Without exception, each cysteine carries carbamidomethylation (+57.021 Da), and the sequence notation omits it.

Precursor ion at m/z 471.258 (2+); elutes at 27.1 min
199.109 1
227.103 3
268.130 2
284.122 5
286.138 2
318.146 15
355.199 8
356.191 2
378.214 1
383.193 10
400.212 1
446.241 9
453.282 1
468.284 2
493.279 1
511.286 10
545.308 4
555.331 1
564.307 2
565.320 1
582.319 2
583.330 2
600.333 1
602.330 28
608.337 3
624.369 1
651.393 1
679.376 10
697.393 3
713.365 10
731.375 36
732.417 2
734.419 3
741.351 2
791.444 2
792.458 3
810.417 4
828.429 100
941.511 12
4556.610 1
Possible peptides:
1) LPEGVKPAM (almost certain, 99%)
Modifications: none
Calculated monoisotopic mass: 940.5052 Da
Explained intensity: 84%
Cleavages seen: 7 of 8
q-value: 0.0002
Protein match: Large ribosomal subunit protein bL25 (rplY, B8GZU9)
Protein positions: 165-173
Labelled peaks: 199.109 (int. PE-CO), 227.103 (int. PE), 268.130 (int. EGV-H2O), 284.122 (int. PEG), 286.138 (int. EGV), 318.146 (y3), 383.193 (int. PEGV), 446.241 (y4), 511.286 (int. PEGVK), 545.308 (y5), 602.330 (y6), 608.337 (int. PEGVKP), 624.369 (b6), 713.365 (y7-H2O), 731.375 (y7), 792.458 (b8), 810.417 (y8-H2O), 828.429 (y8), 941.511 (prec)

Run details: This one is from Caulobacter vibrioides NA1000. Conditions of this sample: strain: NA1000; material: whole cells. Enzyme: trypsin. Source instrument: timsTOF Pro.